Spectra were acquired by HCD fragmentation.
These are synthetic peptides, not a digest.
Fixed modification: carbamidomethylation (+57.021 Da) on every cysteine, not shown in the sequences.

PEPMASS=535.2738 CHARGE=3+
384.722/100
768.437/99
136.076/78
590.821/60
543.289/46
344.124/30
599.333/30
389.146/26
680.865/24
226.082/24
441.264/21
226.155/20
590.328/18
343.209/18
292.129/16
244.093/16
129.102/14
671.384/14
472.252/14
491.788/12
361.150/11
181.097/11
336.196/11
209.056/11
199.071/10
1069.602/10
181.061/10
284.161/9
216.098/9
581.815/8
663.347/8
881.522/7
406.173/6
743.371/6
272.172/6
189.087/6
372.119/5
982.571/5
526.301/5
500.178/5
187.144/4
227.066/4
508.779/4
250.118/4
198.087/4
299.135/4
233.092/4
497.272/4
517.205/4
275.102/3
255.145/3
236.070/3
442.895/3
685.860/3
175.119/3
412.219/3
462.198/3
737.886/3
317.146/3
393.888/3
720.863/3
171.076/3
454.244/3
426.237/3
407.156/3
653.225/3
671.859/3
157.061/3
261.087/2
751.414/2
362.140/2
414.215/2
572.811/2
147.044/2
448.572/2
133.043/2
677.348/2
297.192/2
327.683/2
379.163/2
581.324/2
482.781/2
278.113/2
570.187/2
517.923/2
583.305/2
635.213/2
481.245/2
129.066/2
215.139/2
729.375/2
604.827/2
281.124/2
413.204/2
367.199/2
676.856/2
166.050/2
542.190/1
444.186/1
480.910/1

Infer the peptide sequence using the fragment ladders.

With a charge of 3+, the precursor at m/z 535.2738 amounts to 1602.800 Da as a neutral molecule.

y series, C-terminal end first, starting from the mass of water plus a proton (19.018):
y1 175.119: +156.101 = R
y2 272.172: +97.053 = P
y3 343.209: +71.037 = A
y4 472.252: +129.043 = E
y5 543.289: +71.037 = A
y6 671.384: +128.095 = K
y7 768.437: +97.053 = P
y8 881.522: +113.085 = L/I
y9 982.571: +101.049 = T
y10 1069.602: +87.031 = S
Delta (MH+ - last y): 534.20 = a gap of unknown composition

Reading from the N-terminal end, the b series starts at a proton (1.007):
b2 244.093: +243.086 = a gap consistent with D + Q, or E + N, or G + W
b3 407.156: +163.063 = Y

Given the precursor mass, the b ion at 407.156 and the y ion at 1069.602 break bonds that are 128.06 apart: Q

The steps fix <gap 243.086>YQSTLPKAEAPR, where a mass stands for residues that they leave open. L = Leu or Ile.

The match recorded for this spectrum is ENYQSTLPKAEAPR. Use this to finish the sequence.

The gap of 243.086 is EN, calculated 243.086.
Total: 1602.800 Da calculated, 1602.800 Da from the precursor.

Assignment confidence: near certain
Ions assigned: 136.076 = Y immonium, 171.076 = internal ST-H2O, 175.119 = y1, 187.144 = internal TL-CO, 189.087 = internal ST, 215.139 = internal TL, 216.098 = a2, 226.082 = b2-H2O, 226.155 = internal PK, 227.066 = b2-NH3, 244.093 = b2, 250.118 = internal NY-CO, 255.145 = y2-NH3, 272.172 = y2, 278.113 = internal NY, 292.129 = internal YQ, 297.192 = internal PKA, 299.135 = internal QST-H2O, 317.146 = internal QST, 327.683 = y6-NH3^2, 336.196 = y6^2, 343.209 = y3, 379.163 = a3, 384.722 = y7^2, 389.146 = b3-H2O, 406.173 = internal NYQ, 407.156 = b3, 426.237 = internal PKAE, 441.264 = y8^2, 454.244 = y4-H2O, 472.252 = y4, 482.781 = y9-H2O^2, 491.788 = y9^2, 497.272 = internal PKAEA, 517.205 = b4-H2O, 526.301 = y10-H2O^2, 543.289 = y5, 590.328 = y11-H2O^2, 590.821 = y11-NH3^2, 599.333 = y11^2, 671.384 = y6, 671.859 = y12-H2O^2, 680.865 = y12^2, 729.375 = y13-NH3^2, 737.886 = y13^2, 751.414 = y7-NH3, 768.437 = y7, 881.522 = y8, 982.571 = y9, 1069.602 = y10